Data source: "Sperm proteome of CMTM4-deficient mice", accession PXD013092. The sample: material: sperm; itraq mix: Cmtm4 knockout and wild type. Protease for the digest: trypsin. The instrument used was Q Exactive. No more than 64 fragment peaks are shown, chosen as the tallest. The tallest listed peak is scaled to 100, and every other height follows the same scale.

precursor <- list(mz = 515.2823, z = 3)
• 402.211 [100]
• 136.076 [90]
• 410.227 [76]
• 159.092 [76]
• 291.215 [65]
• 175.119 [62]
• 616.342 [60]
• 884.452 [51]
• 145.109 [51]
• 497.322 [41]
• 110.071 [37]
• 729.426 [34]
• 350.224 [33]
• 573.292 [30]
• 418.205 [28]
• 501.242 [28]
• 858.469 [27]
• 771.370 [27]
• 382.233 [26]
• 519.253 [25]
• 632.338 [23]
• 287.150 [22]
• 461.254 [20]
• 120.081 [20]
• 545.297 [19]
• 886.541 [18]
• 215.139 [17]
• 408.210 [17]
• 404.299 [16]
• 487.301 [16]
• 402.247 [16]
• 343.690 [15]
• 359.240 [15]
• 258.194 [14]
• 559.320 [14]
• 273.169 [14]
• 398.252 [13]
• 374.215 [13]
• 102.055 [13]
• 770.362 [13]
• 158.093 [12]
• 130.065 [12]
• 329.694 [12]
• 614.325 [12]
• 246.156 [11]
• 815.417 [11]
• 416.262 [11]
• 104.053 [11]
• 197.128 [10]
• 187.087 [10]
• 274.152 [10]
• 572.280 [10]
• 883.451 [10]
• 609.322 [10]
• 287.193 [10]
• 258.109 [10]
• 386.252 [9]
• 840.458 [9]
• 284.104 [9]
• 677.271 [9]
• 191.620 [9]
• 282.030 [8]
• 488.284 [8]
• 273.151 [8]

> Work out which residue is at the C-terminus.
R, arginine.

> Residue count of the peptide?
Length: 13 residues.

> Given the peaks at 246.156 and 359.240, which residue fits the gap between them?
It works out to 113.084, which fits leucine or isoleucine (L/I) (residue mass 113.084).

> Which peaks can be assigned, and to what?
175.119 y1, 246.156 y2, 359.240 y3, 488.284 y4, 559.320 y5, 616.342 y6, 729.426 y7, 858.469 y8, 273.169 b2, 410.227 b3, 573.292 b4, 287.150 b4 2+, 343.690 b5 2+, 815.417 b6, 408.210 b6 2+, 158.093 y1-NH3, 840.458 y8-H2O, 382.233 a3, 545.297 a4, 258.109 GAE internal, 102.055 Imm-E, 110.071 Imm-H, 136.076 Imm-Y, 145.109 tag ion

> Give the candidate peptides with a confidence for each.
[iTRAQ4plex]-AGHYLELGAEIAR, confident

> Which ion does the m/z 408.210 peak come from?
m/z: 408.210 | Ion: b6 2+ | Description: the first 6 residues (AGHYLE), charge 2+

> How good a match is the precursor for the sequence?
Referenced to the computed m/z of 515.2832, the error is -1.7 ppm.